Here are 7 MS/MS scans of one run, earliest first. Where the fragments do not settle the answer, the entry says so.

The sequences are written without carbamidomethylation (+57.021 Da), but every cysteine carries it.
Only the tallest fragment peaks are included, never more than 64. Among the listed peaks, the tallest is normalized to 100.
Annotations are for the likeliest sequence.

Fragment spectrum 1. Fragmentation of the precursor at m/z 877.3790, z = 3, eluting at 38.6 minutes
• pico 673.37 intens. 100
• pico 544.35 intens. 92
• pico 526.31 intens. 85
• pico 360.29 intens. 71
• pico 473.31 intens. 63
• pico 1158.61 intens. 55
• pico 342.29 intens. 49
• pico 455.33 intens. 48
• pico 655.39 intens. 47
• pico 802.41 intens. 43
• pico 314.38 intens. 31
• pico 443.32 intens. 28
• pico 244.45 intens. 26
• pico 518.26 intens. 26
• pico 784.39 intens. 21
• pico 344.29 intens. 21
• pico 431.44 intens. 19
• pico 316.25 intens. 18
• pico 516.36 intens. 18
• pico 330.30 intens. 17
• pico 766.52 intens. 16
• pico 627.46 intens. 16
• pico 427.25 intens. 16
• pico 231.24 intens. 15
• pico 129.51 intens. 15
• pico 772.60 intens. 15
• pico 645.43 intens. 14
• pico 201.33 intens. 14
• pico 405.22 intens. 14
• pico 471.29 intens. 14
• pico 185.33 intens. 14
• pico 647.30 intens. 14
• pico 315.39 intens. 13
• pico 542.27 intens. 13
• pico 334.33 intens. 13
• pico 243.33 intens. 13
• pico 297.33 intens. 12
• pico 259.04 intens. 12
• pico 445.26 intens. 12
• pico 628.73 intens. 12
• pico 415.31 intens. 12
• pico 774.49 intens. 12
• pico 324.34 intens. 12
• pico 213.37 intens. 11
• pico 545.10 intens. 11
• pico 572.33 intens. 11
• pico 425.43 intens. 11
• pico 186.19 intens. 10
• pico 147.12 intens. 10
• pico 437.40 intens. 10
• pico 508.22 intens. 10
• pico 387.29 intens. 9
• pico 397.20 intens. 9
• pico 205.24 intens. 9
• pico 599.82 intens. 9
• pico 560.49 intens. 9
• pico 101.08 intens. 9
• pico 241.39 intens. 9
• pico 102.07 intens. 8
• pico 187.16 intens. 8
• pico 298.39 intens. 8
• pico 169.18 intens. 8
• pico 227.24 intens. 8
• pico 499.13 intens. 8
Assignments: 147.12 is y1 +K | 344.29 is y6++ | 772.60 is y20+++ | 227.24 is y2-NH3 | 169.18 is b2-H2O
ID: EGQPEEDGKEYLHEEDGEEGQPK with an M+1 precursor
ID confidence: very low
Competing matches: EGQPEEDGKEYLHEEDGEEGQ[Deamidated]PK - very low

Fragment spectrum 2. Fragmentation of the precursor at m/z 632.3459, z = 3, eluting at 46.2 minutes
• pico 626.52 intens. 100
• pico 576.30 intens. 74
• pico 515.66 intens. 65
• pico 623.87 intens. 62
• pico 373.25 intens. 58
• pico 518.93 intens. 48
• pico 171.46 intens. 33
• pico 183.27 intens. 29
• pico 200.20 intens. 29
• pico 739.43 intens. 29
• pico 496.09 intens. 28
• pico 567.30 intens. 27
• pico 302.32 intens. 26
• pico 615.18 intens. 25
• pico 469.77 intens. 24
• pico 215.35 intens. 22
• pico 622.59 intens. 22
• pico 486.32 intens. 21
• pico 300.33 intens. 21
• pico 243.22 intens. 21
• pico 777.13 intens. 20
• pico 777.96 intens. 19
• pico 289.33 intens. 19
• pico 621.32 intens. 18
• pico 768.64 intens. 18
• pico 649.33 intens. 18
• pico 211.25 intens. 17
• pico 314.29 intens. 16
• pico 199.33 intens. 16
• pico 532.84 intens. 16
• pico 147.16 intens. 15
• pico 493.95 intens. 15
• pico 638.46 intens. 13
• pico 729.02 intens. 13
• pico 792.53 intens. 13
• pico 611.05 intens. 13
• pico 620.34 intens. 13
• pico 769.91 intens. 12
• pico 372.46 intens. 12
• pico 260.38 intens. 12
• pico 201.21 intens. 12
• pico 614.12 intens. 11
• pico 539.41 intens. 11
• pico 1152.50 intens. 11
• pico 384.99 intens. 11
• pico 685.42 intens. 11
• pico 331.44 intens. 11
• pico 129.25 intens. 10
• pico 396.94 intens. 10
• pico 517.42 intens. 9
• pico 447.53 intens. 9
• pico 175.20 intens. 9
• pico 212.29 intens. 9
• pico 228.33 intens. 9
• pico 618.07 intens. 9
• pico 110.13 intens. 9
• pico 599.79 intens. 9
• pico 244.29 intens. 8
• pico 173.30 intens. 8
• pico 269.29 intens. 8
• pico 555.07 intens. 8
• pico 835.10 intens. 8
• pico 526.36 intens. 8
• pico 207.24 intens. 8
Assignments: 147.16 is y1 +K | 300.33 is b3 +AEV | 486.32 is b5 +EG | 129.25 is y1-H2O | 260.38 is y4++ or y2-H2O | 110.13 is imm H
ID: AEVEGKDLPEHAVLKMK with an M+1 precursor
ID confidence: low
Competing matches: n/a

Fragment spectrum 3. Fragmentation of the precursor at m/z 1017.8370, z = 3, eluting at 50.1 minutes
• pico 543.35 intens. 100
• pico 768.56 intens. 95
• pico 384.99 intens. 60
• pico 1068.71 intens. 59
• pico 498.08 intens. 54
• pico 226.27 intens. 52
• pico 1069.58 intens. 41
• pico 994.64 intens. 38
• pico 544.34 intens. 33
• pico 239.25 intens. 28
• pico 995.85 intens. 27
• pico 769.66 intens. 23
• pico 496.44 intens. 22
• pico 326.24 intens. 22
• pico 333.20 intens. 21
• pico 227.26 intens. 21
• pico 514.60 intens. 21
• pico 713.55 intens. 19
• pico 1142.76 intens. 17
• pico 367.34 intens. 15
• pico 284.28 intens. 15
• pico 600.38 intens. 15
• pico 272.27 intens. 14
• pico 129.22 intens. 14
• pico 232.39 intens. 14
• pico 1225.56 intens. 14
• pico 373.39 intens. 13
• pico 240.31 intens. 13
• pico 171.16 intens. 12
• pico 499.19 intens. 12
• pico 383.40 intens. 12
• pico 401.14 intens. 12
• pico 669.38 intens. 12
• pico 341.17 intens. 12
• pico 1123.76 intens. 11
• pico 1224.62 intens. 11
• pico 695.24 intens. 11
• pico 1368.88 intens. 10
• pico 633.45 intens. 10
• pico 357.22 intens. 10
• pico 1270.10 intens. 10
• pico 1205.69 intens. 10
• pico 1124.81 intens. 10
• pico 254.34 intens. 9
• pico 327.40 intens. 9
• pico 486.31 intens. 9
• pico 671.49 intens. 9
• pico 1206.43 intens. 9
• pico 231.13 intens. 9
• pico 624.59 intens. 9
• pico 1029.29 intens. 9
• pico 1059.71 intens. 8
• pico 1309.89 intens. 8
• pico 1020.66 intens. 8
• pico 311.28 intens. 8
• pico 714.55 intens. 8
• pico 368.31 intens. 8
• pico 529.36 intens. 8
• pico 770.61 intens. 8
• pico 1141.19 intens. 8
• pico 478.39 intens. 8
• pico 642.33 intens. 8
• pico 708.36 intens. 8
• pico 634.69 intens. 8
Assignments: 232.39 is y2 +GR | 333.20 is y3 +T | 543.35 is y5 +PL | 272.27 is y5++ | 671.49 is y6 +Q | 768.56 is y7 +P | 384.99 is y7++ | 994.64 is y9 +PE | 498.08 is y9++ | 1123.76 is y10 +E | 1224.62 is y11 +T | 1368.88 is y13 +GS | 1068.71 is y21++ | 171.16 is b2 +LG | 284.28 is b3 +L | 642.33 is b6 +TEQ | 713.55 is b7 +A | 1029.29 is b21++ | 367.34 is b4-H2O | 496.44 is b5-H2O | 544.34 is y5 M+1 | 714.55 is b7 M+1 | 769.66 is y7 M+1 | 1124.81 is y10 M+1
ID: LGLTEQASDPKPGASTEGSTEPEPQPLTGR with an M+1 precursor
ID confidence: high
Competing matches: n/a

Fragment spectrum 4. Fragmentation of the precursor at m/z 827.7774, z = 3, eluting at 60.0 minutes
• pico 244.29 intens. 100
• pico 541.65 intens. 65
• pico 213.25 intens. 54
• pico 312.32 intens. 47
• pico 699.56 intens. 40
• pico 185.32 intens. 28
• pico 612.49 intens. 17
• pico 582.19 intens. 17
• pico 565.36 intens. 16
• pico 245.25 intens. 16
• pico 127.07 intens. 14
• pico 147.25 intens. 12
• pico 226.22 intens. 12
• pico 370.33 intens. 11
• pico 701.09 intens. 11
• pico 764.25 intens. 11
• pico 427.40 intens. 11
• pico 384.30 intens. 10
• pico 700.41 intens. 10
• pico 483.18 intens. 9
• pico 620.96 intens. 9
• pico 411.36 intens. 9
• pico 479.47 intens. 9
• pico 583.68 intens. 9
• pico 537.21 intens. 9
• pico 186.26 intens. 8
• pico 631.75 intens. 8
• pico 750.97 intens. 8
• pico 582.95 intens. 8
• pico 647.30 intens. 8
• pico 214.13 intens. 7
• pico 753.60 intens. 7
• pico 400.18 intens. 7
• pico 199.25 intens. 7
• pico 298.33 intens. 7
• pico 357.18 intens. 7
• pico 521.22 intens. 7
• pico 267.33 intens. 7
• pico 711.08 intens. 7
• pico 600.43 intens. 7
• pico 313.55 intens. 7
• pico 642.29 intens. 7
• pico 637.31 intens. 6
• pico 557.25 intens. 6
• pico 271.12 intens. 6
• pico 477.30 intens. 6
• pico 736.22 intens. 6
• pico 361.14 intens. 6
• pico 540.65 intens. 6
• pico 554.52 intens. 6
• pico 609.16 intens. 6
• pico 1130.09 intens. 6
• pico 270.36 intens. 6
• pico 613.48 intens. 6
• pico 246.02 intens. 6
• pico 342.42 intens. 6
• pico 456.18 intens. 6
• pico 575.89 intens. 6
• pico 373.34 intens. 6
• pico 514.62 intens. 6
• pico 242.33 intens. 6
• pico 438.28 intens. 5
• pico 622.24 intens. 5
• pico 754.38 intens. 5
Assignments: 147.25 is y1 +K | 244.29 is y2 +P | 541.65 is y5 +PSI | 612.49 is y6 +A | 699.56 is y7 +S | 479.47 is y9++ +SK[Carbamyl] | 213.25 is b2 +VI | 312.32 is b3 +V | 411.36 is b4 +V | 226.22 is y2-H2O | 427.40 is y4-NH3 | 185.32 is a2 | 554.52 is a6 | 565.36 is b6-NH3 or y11++ | 613.48 is y6 M+1 | 700.41 is y7 M+1
ID: VIVVGNPANTNCLTASK[Carbamyl]SAPSIPK
ID confidence: moderate
Competing matches: n/a

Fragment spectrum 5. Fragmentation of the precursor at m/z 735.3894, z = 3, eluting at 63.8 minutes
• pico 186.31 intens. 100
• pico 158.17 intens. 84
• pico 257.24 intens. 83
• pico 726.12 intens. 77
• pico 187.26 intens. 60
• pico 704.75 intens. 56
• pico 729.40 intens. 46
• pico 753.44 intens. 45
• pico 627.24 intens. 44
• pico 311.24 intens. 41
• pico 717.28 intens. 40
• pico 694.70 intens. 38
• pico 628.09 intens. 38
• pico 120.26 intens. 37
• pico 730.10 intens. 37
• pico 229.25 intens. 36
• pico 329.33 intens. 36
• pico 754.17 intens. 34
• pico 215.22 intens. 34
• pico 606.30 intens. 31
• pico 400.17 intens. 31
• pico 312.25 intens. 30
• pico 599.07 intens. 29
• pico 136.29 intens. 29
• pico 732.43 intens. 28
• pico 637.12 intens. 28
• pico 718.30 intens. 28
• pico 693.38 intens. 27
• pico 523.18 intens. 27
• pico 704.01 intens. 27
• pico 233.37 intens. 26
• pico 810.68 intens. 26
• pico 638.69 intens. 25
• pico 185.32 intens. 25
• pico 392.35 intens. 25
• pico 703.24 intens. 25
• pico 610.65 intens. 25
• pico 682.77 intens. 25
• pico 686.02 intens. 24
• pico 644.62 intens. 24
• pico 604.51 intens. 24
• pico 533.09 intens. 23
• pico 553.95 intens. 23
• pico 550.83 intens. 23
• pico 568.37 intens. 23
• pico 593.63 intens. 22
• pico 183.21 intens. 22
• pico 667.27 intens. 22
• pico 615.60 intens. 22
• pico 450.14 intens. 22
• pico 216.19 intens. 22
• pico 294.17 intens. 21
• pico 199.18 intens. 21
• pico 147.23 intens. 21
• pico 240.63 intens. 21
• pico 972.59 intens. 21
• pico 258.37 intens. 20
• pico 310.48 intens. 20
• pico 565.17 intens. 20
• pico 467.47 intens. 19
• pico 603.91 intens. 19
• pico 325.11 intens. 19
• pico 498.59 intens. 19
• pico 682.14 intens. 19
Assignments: 147.23 is y1 +K | 294.17 is y2 +F | 693.38 is y6 | 603.91 is y10++ | 704.01 is y12++ +TV | 753.44 is y13++ +V | 257.24 is b3 +NAA | 158.17 is a2 | 229.25 is a3 | 729.40 is precursor-H2O+++ | 120.26 is imm F | 136.29 is imm Y
ID: NAALNTIVTVYNVHGDQVFK with an M+1 precursor
ID confidence: high
Competing matches: n/a

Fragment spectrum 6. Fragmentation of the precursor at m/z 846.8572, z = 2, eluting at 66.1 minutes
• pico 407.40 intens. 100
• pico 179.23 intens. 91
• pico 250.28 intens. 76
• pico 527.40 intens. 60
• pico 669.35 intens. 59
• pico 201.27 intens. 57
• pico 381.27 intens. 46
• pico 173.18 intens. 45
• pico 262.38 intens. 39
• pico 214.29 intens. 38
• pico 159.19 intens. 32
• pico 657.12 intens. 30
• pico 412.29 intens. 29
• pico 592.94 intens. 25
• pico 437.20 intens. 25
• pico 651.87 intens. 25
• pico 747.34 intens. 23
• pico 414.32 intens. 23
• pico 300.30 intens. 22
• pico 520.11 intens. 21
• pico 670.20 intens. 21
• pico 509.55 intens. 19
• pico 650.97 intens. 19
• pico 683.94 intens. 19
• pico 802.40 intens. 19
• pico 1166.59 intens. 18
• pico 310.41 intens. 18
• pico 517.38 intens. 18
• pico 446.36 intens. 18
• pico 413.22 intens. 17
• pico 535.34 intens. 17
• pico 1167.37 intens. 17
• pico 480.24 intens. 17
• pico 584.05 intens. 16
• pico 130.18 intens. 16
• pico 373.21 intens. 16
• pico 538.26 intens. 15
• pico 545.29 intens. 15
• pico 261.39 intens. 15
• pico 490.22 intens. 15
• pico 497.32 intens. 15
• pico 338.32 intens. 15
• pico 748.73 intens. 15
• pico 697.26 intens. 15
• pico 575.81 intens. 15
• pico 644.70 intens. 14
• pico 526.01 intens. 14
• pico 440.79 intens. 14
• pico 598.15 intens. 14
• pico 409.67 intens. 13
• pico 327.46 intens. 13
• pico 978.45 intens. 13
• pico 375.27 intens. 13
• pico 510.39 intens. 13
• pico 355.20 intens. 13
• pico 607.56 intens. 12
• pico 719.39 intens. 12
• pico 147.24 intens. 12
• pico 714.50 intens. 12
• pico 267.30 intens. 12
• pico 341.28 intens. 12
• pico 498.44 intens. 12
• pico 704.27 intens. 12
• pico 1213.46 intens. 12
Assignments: 179.23 is y1 +C | 250.28 is y2 +A | 381.27 is y3 +M | 480.24 is y4 +V | 267.30 is b2 +EH | 338.32 is b3 +A | 437.20 is b4 +V | 538.26 is b5 +T | 669.35 is b6 +M | 1213.46 is b10 | 607.56 is b10++ | 657.12 is b11++ +V | 310.41 is a3 | 159.19 is imm W | 670.20 is b6 M+1
ID: EHAVTMPCTWVMAC
ID confidence: very high
Competing matches: n/a

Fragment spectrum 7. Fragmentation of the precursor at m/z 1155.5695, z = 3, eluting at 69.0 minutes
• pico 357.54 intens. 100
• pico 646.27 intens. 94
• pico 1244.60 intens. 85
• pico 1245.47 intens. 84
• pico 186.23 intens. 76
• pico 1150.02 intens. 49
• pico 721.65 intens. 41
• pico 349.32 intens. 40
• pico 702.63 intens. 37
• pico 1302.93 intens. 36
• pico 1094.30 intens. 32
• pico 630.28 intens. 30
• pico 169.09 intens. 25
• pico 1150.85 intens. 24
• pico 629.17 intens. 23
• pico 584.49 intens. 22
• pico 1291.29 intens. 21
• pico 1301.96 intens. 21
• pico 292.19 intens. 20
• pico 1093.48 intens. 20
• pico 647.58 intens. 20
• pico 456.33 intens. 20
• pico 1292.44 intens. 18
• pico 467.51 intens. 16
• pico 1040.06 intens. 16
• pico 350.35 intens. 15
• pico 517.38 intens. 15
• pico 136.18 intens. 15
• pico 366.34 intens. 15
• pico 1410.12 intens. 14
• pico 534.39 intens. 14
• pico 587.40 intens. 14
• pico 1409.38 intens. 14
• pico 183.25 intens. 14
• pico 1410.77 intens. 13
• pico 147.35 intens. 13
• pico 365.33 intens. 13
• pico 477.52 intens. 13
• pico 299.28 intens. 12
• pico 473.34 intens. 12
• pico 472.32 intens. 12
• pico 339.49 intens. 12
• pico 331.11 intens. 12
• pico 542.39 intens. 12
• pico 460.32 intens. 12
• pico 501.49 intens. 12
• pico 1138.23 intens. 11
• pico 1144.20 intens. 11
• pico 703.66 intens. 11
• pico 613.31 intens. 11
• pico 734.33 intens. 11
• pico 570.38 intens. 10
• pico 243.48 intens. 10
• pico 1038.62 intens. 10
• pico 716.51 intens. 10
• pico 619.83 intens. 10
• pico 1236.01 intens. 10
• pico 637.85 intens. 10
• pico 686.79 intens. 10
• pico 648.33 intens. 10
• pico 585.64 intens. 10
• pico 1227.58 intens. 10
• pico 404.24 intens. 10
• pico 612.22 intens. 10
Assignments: 147.35 is y1 +K | 357.54 is y3 +PI | 456.33 is y4 +V | 584.49 is y5 +Q | 721.65 is y6 +H | 646.27 is y11++ | 702.63 is y12++ +L | 1038.62 is y18++ | 1244.60 is y22++ | 1301.96 is y23++ +D | 1409.38 is y25++ +SQ | 186.23 is b2 +GQ | 349.32 is b3 +Y | 477.52 is b4 +Q | 534.39 is b5 +G | 647.58 is b6 +L | 734.33 is b7 +S | 460.32 is b4-NH3 | 517.38 is b5-NH3 | 716.51 is b7-H2O | 136.18 is imm Y | 585.64 is y5 M+1
ID: GQYQGLSQDPNSLSNLDQDLPNNMIHQVPIK with an M+1 precursor
ID confidence: low
Competing matches: GQYQGLSQDPNSLSNLDQDLPN[Deamidated]NMIHQVPIK - very low; GQYQGLSQDPNSLSNLDQDLPNN[Deamidated]MIHQVPIK - very low; GQYQGLSQDPN[Deamidated]SLSNLDQDLPNNMIHQVPIK - very low

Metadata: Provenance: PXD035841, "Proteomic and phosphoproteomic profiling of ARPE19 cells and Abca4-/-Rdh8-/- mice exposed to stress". Organisms in this study: Homo sapiens and Mus musculus. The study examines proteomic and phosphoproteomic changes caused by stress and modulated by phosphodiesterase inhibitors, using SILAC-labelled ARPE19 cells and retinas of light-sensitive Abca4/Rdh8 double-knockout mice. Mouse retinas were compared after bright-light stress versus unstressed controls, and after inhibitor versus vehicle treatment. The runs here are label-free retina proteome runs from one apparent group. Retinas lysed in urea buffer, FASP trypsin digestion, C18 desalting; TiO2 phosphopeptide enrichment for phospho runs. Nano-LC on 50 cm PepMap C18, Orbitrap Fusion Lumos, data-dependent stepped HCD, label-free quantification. Sample conditions: genotype: Abca4-/-Rdh8-/- double knockout; material: retina. Proteolysis: trypsin. The peptide ions were fragmented by HCD; the mass spectrometer was Orbitrap Fusion Lumos. MS2 resolution: low (0.5 m/z tolerance).